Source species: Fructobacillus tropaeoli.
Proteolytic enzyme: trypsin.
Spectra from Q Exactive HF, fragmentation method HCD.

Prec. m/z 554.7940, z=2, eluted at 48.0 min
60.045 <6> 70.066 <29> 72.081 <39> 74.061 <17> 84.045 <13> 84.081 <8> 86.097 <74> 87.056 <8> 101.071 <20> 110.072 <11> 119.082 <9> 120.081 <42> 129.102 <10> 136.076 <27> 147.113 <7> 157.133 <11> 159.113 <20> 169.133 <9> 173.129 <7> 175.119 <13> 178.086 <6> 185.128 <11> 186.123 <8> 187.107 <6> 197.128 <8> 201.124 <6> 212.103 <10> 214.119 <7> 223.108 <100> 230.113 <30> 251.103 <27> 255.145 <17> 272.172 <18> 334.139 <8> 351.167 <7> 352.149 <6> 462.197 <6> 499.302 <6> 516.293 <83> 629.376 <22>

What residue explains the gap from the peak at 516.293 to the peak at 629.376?
The spacing of 113.083 matches leucine or isoleucine (L/I), whose residue mass is 113.084.

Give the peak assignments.
175.119,y1 +R
272.172,y2 +P
516.293,y4 +PF
629.376,y5 +L
251.103,b2 +SY
352.149,b3 +T
255.145,y2-NH3
334.139,b3-H2O
462.197,b4-H2O
60.045,a1
223.108,a2
212.103,int(TQ-H2O)
230.113,int(TQ)
70.066,Imm-P
74.061,Imm-T
84.045,Imm-Q-NH3
86.097,Imm-L/I
101.071,Imm-Q
120.081,Imm-F
136.076,Imm-Y

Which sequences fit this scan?
SYTQLPFPR
Conf.: 99%

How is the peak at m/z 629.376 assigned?
The peak at m/z 629.376 is y5: the last 5 residues (LPFPR), charge 1+.

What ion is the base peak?
The identity of the m/z 223.108 peak is a2: the first 2 residues (SY), charge 1+, minus CO.

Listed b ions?
b2 and b3.